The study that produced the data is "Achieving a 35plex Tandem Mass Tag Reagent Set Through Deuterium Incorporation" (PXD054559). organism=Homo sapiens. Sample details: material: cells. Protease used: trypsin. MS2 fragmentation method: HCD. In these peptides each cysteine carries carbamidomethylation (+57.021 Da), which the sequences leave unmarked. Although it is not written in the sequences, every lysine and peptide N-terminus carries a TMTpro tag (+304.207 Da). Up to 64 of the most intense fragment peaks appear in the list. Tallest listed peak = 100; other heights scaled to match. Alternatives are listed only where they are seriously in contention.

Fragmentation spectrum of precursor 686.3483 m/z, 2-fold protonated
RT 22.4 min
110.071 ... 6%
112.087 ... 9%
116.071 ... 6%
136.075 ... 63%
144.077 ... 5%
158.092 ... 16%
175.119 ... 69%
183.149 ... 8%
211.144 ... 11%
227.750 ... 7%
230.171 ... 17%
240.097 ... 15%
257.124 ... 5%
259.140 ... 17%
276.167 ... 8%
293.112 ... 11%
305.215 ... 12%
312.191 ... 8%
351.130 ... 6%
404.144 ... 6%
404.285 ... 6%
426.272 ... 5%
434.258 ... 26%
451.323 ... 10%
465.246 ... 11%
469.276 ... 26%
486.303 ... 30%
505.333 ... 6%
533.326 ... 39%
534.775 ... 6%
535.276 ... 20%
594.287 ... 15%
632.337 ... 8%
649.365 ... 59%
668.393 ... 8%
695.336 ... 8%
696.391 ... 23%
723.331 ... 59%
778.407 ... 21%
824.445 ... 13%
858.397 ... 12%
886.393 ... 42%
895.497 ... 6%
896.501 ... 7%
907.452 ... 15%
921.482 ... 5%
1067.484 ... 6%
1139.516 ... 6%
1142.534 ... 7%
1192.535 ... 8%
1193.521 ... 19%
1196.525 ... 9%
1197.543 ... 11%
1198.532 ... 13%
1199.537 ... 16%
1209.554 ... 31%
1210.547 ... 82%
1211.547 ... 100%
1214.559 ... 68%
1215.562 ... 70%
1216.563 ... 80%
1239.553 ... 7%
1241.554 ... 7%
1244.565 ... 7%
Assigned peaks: 175.119 y1 +R, 276.167 y2 +T, 486.303 y4 +PL, 649.365 y5 +Y, 778.407 y6 +E, 907.452 y7 +E, 465.246 b1 +C, 594.287 b2 +E, 723.331 b3 +E, 886.393 b4 +Y, 158.092 y1-NH3, 259.140 y2-NH3, 469.276 y4-NH3, 632.337 y5-NH3, 695.336 a3, 858.397 a4, 312.191 PLT internal, 112.087 R-NH3 immonium, 136.075 Y immonium, 305.215 cleaved tag
Proposed peptide: CEEYPLTR
Match confidence: 0.99
Mods: only the fixed ones; Mass error: -0.3 ppm; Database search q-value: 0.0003; From protein: Nuclear pore complex protein Nup205 (NUP205, Q92621); Taxon: Homo sapiens; Residues the ladder does not order: P5-L6